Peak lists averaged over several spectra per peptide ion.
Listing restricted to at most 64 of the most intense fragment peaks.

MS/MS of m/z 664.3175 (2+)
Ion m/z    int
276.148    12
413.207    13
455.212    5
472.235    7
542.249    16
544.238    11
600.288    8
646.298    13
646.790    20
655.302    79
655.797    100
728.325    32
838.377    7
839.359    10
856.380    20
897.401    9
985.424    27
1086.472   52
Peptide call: QLTEQWEHEK
Estimated probability: 99%
Modified residues: none
Calculated mass: 1326.6204 Da
Cleavages seen: 7 of 9
Order taken from the database: Q1-L2, E9-K10
Assignments:
ion	m/z
y2	276.148
y3	413.207
y4	542.249
y5	728.325
y6	856.380
y7	985.424
y8	1086.472
b4	472.235
b5	600.288
y6-H2O	838.377
y6-NH3	839.359
b4-NH3	455.212
b7-H2O	897.401
precursor-H2O²⁺	655.302
precursor-NH3²⁺	655.797

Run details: The sample originates from Zea mays. Fragmented by CID.